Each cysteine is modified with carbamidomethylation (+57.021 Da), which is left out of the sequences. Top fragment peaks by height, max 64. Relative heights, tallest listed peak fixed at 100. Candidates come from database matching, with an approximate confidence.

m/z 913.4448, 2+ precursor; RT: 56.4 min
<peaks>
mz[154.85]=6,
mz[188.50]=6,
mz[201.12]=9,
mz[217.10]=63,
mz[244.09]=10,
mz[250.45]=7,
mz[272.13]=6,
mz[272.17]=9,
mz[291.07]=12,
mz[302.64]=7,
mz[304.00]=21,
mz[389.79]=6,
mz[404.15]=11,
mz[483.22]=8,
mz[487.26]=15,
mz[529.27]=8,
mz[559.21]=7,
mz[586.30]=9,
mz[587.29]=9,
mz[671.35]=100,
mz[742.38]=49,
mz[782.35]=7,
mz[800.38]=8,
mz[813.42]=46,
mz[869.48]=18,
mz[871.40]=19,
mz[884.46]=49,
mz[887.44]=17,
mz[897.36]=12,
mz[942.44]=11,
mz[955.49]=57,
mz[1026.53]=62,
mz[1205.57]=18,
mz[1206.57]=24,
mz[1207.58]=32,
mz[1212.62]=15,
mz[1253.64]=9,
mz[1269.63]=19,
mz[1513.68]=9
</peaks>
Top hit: ALQDEGWAAAAAPSPGSAR (prob. 99%)
Molecular formula: C78H120N24O27; Theoretical neutral mass: 1824.8755 Da; Precursor mass error: -0.2 ppm; Bonds covered: 10 of 18; Protein match: CDC42 effector protein 4 (CDC42EP4, A0A3Q1LHS7); Residues: 269-287; Neutral mass: 1824.875 Da; Order not fixed by the main ion series: A1-Q3, D4-E5, P13-S14, P15-R19
Peaks accounted for:
<peaks>
mz[154.85]=6 none,
mz[188.50]=6 none,
mz[201.12]=9 none,
mz[217.10]=63 none,
mz[244.09]=10 QD internal,
mz[250.45]=7 none,
mz[272.13]=6 none,
mz[272.17]=9 none,
mz[291.07]=12 none,
mz[302.64]=7 none,
mz[304.00]=21 none,
mz[389.79]=6 none,
mz[404.15]=11 none,
mz[483.22]=8 none,
mz[487.26]=15 y5,
mz[529.27]=8 none,
mz[559.21]=7 none,
mz[586.30]=9 none,
mz[587.29]=9 none,
mz[671.35]=100 y7,
mz[742.38]=49 y8,
mz[782.35]=7 b7-H2O,
mz[800.38]=8 none,
mz[813.42]=46 y9,
mz[869.48]=18 none,
mz[871.40]=19 b8,
mz[884.46]=49 y10,
mz[887.44]=17 none,
mz[897.36]=12 none,
mz[942.44]=11 b9,
mz[955.49]=57 y11,
mz[1026.53]=62 y12,
mz[1205.57]=18 none,
mz[1206.57]=24 none,
mz[1207.58]=32 none,
mz[1212.62]=15 y13,
mz[1253.64]=9 none,
mz[1269.63]=19 y14,
mz[1513.68]=9 y16
</peaks>

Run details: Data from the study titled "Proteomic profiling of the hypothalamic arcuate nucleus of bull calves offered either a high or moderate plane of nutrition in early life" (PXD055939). Species sampled: Bos taurus. Sample conditions: material: hypothalamic arcuate nucleus. Peptides were generated by digestion with trypsin. The spectra come from Q Exactive HF, and fragmentation was by HCD.